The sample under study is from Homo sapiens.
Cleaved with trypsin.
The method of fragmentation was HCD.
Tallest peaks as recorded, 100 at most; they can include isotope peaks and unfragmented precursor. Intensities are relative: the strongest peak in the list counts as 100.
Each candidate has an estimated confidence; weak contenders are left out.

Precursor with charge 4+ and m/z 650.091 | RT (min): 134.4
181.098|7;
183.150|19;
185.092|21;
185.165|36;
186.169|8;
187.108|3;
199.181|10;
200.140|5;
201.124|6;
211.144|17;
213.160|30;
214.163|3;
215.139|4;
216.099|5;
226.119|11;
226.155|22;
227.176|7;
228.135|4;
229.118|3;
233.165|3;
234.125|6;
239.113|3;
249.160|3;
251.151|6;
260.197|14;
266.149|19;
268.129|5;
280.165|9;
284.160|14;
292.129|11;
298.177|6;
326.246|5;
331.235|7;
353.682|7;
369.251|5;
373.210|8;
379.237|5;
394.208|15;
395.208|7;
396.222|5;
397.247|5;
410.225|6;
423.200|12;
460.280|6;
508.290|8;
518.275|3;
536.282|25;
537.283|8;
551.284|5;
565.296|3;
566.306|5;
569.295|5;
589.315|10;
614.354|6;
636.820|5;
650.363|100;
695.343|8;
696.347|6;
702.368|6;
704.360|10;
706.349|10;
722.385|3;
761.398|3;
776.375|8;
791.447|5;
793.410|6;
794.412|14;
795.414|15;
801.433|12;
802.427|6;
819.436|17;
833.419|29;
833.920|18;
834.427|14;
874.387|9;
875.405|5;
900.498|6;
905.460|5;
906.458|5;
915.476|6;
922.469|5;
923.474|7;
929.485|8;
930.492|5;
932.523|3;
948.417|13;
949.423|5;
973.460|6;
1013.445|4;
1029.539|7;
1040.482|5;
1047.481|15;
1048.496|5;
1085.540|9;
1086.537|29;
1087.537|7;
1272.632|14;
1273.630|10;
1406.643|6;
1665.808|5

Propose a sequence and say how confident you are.
LPSVPSTHLPAGPAPKVDEDEEALK
Estimated probability: 0.99

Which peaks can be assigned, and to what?
  260.197 y2
  331.235 y3
  460.280 y4
  589.315 y5
  948.417 y8
  1047.481 y9
  1272.632 y11
  636.820 y11^2+
  1665.808 y16
  833.419 y16^2+
  211.144 b2
  298.177 b3
  397.247 b4
  819.436 b8
  410.225 b8^2+
  932.523 b9
  776.375 y15-NH3^2+
  280.165 b3-H2O
  379.237 b4-H2O
  801.433 b8-H2O
  183.150 a2
  369.251 a4
  226.119 int PAG
  266.149 int PAP
  284.160 int PSV
  394.208 int PAGPA
  423.200 int PSTH
  536.282 int PSTHL
  569.295 int PKVDE
  395.208 int PAGPA 13C
  537.283 int PSTHL 13C
  833.920 y16^2+ 13C
  834.427 y16^2+ 13C2
  949.423 y8 13C
  1273.630 y11 13C

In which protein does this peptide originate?
Charged multivesicular body protein 4a (CHMP4A, Q9BY43), residues 191 to 215.

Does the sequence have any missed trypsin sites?
1 in total, after K16.